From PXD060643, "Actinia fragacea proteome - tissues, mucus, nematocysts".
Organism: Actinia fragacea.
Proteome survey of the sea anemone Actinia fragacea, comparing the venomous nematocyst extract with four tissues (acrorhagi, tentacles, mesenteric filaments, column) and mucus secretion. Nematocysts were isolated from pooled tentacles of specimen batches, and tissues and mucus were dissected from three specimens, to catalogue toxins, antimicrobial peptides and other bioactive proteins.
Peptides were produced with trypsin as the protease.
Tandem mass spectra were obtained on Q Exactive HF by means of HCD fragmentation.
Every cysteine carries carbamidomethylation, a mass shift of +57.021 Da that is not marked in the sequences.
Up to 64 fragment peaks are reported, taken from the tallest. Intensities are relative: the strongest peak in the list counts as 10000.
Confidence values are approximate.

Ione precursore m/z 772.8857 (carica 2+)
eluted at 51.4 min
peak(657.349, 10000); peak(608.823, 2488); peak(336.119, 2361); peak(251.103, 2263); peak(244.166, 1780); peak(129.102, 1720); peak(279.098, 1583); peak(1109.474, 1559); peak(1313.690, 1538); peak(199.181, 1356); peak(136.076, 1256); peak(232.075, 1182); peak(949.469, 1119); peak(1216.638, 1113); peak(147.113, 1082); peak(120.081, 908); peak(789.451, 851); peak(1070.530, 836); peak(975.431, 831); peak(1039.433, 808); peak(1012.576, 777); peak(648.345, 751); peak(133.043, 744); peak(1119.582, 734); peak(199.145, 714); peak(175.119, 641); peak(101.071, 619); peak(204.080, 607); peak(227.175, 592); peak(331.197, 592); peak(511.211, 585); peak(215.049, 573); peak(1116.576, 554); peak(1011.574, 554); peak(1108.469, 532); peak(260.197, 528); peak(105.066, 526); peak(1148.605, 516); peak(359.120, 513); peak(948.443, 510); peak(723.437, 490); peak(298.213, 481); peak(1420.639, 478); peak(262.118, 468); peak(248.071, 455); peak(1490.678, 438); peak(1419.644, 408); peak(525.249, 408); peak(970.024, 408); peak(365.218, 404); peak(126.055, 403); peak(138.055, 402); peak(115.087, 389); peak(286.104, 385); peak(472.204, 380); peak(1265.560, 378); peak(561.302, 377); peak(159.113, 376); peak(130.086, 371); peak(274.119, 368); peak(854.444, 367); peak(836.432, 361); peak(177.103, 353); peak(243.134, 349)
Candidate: ACPPGICPITFSPK
Confidence: firm
Mods: only the fixed ones
Elemental formula: C69H109N17O19S2
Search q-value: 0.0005
Protein: Alanine--glyoxylate aminotransferase (LOC116300507, A0A6P8I9I0)
Location: 216-229
Neutral mass: 1543.757 Da
Stretches of unproven order: A1-C2, G5-C7, P8-F11
Peak identities:
m/z 120.081: Imm-F
m/z 129.102: y1-18
m/z 130.086: y1-17
m/z 133.043: Imm-C(cam)
m/z 147.113: y1
m/z 204.080: a2
m/z 232.075: b2
m/z 244.166: y2
m/z 274.119: int IC
m/z 331.197: y3
m/z 365.218: int PPGI
m/z 525.249: int PPGIC
m/z 561.302: y5-18
m/z 608.823: y11^2
m/z 648.345: y12-18^2
m/z 657.349: y12^2
m/z 789.451: y7
m/z 948.443: b9-18
m/z 1119.582: y10
m/z 1216.638: y11
m/z 1313.690: y12